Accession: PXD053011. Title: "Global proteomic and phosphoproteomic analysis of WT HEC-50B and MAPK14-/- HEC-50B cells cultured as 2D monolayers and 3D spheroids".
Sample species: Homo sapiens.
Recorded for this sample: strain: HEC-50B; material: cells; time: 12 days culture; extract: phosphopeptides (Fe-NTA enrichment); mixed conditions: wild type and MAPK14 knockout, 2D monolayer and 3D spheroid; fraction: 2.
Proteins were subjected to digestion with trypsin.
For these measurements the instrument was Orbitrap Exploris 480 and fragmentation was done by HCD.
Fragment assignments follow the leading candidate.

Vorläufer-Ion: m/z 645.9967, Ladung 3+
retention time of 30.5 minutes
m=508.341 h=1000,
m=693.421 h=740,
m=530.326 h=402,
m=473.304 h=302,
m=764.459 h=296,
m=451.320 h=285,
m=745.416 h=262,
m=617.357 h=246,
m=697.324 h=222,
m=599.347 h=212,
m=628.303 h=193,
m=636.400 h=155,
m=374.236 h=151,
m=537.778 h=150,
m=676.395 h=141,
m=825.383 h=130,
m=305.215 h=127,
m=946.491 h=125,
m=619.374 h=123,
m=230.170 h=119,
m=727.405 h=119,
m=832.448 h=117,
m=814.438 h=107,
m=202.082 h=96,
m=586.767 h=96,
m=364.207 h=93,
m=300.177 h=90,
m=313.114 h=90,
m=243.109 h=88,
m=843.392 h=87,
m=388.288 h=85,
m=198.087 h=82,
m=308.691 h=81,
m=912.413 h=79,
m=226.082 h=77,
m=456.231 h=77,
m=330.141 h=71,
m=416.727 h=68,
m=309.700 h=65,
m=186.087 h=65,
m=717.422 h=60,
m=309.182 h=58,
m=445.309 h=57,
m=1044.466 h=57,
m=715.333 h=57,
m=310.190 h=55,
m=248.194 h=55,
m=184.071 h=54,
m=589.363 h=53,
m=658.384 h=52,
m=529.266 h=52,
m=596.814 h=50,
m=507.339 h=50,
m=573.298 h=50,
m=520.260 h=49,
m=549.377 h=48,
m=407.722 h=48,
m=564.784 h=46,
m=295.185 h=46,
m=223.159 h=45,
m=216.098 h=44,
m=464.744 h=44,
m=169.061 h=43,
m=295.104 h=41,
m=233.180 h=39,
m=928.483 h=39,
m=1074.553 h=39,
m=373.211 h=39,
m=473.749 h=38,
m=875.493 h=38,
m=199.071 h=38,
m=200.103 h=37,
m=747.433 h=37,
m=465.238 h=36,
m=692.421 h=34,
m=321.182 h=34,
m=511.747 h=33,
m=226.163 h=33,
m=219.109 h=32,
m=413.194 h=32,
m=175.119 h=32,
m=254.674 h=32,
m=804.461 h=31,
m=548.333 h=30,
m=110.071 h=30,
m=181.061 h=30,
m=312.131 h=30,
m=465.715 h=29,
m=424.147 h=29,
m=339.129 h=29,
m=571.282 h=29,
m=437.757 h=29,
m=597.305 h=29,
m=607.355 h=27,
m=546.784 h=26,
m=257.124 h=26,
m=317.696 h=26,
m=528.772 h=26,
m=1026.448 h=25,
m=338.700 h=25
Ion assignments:
| m/z | ion |
|---|---|
| 451.32 | y1 +K[TMTpro] |
| 226.16 | y1(2+) |
| 508.34 | y2 +G |
| 254.67 | y2(2+) |
| 636.40 | y3 +Q |
| 693.42 | y4 +G |
| 764.46 | y5 +A |
| 571.28 | b2 +[TMTpro]-S[Phospho]V |
| 628.30 | b3 +G |
| 715.33 | b4 +S |
| 843.39 | b5 +Q |
| 1044.47 | b7 +SN |
| 619.37 | y3-NH3 |
| 310.19 | y3-NH3(2+) |
| 676.40 | y4-NH3 |
| 338.70 | y4-NH3(2+) |
| 747.43 | y5-NH3 |
| 875.49 | y6-NH3 |
| 473.30 | b2-H3PO4 |
| 530.33 | b3-H3PO4 |
| 617.36 | b4-H3PO4 |
| 697.32 | b4-H2O |
| 745.42 | b5-H3PO4 |
| 825.38 | b5-H2O |
| 832.45 | b6-H3PO4 |
| 912.41 | b6-H2O |
| 946.49 | b7-H3PO4 |
| 1026.45 | b7-H2O |
| 1074.55 | b8-H3PO4 |
| 184.07 | SN-H2O internal |
| 186.09 | GQ internal |
| 198.09 | SQ-H2O internal |
| 200.10 | QA internal |
| 202.08 | SN internal |
| 216.10 | SQ internal |
| 243.11 | NQ internal |
| 257.12 | QAG internal |
| 312.13 | QSN-H2O internal |
| 330.14 | QSN internal |
| 305.22 | whole tag |
Rank 1: [TMTpro]-S[Phospho]VGSQSNQAGQGK[TMTpro]
Estimated confidence: 99%
Modifications: a TMTpro tag on the N-terminus, phosphorylation on S1 and a TMTpro tag on K13
Precursor mass error: -1.3 ppm
Share of listed intensity explained: 64%
Species: Homo sapiens
Precursor neutral mass: 1934.968 Da
Cleavage: one end was not made by the enzyme
Residues whose order the peaks leave open: S1-V2, S6-N7